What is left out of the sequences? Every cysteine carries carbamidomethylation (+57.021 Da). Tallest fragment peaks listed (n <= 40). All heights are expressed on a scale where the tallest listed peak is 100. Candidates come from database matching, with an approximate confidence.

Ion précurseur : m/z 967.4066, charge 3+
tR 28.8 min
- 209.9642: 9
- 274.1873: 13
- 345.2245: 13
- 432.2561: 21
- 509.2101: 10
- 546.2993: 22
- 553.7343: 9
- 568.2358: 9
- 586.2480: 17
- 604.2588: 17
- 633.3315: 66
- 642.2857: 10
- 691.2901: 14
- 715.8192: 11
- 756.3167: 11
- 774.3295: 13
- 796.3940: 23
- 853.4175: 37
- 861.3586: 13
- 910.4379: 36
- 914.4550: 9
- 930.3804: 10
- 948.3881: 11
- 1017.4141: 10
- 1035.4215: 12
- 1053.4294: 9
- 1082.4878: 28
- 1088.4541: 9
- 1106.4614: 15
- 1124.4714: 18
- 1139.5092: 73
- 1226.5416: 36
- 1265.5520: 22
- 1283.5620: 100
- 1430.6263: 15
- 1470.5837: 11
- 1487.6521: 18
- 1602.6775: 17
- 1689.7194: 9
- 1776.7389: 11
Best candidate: SPSSSSASTSSSASSN(deam)GFGSGN(deam)GGGYSNSAVR
Confidence: 0.98
PTMs: deamidation on N16 and deamidation on N22
Chemical formula: C113H174N36O54
Mass error: +0.1 ppm
Protein match: Carboxysome assembly protein CcmM (ccmM, P72758)
Neutral mass: 2899.198 Da
Stretches of unproven order: S1-A7, T9-S12, N22-G23, V31-R32
Marked peaks: {"274.19": "y2", "345.22": "y3", "432.26": "y4", "546.30": "y5", "586.25": "b7-18", "604.26": "b7", "633.33": "y6", "642.29": "y14^2", "691.29": "b8", "715.82": "y15^2", "774.33": "b9-18", "796.39": "y7", "853.42": "y8", "861.36": "b10-18", "910.44": "y9", "948.39": "b11-18", "1035.42": "b12-18", "1053.43": "b12", "1082.49": "y11", "1106.46": "b13-18", "1124.47": "b13", "1139.51": "y12", "1226.54": "y13", "1265.55": "y14-18", "1283.56": "y14", "1430.63": "y15", "1470.58": "b17", "1487.65": "y16", "1602.68": "y17", "1689.72": "y18", "1776.74": "y19"}

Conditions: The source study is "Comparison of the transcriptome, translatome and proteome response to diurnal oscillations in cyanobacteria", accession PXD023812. Sample: Synechocystis sp. PCC 6803 substr. GT-I. Sample details: strain: PCC 6803 substrain GT-I; material: cells; medium: BG-11; setting: turbidostat photobioreactor, artificial day-night light regime, 7% CO2. The protease here was trypsin. Spectra from Q Exactive HF, fragmentation method HCD.